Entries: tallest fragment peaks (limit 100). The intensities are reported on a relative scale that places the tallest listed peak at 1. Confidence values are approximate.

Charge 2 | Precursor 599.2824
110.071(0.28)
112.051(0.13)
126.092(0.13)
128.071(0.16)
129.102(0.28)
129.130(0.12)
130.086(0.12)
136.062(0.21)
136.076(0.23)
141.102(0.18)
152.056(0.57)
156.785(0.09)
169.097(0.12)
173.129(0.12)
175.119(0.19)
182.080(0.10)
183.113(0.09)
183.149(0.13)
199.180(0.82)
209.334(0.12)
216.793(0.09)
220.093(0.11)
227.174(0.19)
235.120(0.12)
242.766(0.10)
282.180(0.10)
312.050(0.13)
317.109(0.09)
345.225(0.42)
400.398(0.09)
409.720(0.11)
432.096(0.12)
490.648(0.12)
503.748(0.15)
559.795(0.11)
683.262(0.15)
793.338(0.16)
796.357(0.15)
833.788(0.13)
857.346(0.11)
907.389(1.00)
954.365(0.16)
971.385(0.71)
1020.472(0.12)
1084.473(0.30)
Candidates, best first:
* ILNEM[Oxidation]RDQY (99%)
Modifications: oxidation on M5
Chemical formula: C50H80N14O18S
Error: +0.6 ppm
Intensity explained: 41%
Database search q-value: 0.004
Neutral mass: 1196.550 Da
Specificity: one end was not made by the enzyme
Residues the ladder does not order: E4-Q8
Peak annotations: {"y1+": 182.080, "y6+": 857.346, "y7+": 971.385, "y8+": 1084.473, "b2+": 227.174, "y7-CH4SO+": 907.389, "y7-NH3+": 954.365, "y8-CH4SO+": 1020.472, "a2+": 199.180, "imm Y": 136.076}

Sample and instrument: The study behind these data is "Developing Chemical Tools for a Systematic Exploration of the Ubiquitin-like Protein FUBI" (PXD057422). The sample was taken from Homo sapiens. Sample details: strain: HEK293T; material: cell lysate pulldown; extract: neutravidin affinity pulldown. Proteins were cut into peptides with trypsin. MS/MS acquired on Orbitrap Exploris 480. Where isotope peaks gave a fragment's charge, it was converted to its singly charged m/z.